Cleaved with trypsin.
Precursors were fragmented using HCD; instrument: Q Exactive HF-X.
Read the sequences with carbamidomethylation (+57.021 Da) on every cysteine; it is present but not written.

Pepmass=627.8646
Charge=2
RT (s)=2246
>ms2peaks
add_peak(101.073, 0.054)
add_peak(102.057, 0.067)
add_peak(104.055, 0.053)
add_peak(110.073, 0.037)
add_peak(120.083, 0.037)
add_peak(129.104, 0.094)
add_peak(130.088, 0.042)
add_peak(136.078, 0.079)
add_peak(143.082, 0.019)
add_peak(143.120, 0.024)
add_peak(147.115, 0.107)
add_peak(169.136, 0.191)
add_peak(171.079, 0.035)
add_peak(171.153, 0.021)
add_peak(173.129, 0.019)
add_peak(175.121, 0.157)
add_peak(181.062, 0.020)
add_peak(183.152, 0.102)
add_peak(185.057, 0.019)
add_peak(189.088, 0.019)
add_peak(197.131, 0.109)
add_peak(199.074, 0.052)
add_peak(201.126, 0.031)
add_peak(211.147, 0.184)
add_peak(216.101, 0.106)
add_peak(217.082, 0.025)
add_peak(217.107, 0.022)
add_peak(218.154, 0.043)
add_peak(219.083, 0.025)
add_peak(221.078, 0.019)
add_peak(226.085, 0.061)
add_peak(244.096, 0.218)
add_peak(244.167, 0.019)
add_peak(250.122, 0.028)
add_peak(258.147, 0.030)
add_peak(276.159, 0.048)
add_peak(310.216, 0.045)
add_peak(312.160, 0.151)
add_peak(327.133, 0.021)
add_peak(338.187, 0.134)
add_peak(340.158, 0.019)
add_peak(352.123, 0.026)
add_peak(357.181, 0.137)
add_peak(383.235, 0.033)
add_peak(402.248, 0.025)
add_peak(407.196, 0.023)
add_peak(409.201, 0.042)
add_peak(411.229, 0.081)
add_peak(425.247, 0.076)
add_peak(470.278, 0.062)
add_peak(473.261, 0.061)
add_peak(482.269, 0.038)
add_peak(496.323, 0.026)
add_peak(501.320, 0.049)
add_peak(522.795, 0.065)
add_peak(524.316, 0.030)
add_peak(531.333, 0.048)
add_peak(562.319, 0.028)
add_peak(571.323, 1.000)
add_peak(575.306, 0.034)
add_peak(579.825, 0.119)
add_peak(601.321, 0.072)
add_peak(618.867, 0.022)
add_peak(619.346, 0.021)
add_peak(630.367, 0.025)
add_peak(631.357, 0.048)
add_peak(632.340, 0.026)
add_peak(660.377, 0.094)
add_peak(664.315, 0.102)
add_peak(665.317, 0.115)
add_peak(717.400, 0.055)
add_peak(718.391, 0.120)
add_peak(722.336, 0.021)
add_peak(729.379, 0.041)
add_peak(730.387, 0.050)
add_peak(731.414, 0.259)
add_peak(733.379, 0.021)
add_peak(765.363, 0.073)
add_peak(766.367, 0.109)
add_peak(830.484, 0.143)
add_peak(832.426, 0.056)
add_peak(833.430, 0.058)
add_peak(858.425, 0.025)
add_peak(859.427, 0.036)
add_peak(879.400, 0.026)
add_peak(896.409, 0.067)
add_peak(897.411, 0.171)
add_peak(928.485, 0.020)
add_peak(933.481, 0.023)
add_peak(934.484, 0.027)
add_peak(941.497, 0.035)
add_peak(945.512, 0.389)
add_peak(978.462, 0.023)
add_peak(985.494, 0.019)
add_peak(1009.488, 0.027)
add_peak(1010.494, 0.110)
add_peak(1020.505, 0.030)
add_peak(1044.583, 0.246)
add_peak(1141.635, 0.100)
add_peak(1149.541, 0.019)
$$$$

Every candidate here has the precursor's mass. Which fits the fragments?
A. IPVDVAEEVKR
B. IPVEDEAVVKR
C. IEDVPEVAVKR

A

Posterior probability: 99%
Interpreted peaks: 571.323 y10++, 945.512 y8, 731.414 y6, 1044.583 y9, 169.136 int. PV-CO, 211.147 b2, 175.121 y1, 312.160 int. PVD, 830.484 y7, 197.131 int. PV, 183.152 a2, 1141.635 y10, 660.377 y5, 411.229 int. PVDV, 425.247 b4, 102.057 immonium E, 522.795 y9++, 473.261 y8++, 531.333 y4, 310.216 b3, 482.269 int. PVDVA, 524.316 b5, 562.319 y10-H2O++, 496.323 a5, 619.346 parent-NH3++, 928.485 y8-NH3
Probable co-eluting peptide: RLEAMQESTDSEVQVR/3 at m/z 626.65, with 470.278 b4, 501.320 y4, 601.321 b5, 630.367 y5, 717.400 y6, 729.379 b6, 832.426 y7, 858.425 b7, 933.481 y8, 1020.505 y9